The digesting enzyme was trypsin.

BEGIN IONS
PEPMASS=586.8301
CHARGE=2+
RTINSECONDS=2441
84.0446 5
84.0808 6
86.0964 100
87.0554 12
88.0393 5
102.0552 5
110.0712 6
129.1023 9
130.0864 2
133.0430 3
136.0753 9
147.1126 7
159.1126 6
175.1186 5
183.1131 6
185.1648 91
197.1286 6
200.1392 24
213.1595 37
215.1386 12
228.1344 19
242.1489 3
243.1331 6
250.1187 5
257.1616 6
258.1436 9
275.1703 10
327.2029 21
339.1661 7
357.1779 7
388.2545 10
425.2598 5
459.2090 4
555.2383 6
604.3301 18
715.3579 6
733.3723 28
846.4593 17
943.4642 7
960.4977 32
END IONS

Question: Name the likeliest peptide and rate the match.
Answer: {"VLNIESELQK": "near certain"}

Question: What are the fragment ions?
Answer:
E-H2O immonium 84.0446
K-NH3 immonium 84.0808
L/I immonium 86.0964
N immonium 87.0554
E immonium 102.0552
y1-H2O 129.1023
y1-NH3 130.0864
y1 147.1126
a2 185.1648
internal LN-CO 200.1392
b2 213.1595
internal IE-CO 215.1386
internal LN 228.1344
internal LQ 242.1489
internal IE 243.1331
y2-H2O 257.1616
y2-NH3 258.1436
y2 275.1703
b3 327.2029
internal NIE-H2O 339.1661
internal NIE 357.1779
y3 388.2545
internal IESE 459.2090
y5 604.3301
y6-H2O 715.3579
y6 733.3723
y7 846.4593
y8-NH3 943.4642
y8 960.4977

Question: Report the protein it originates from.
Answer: Chaperone protein ClpB (clpB, P71404, Helicobacter pylori), residues 559 to 568.

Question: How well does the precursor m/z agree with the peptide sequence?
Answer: The calculated m/z equals 586.8297; accordingly, the error equals +0.7 ppm.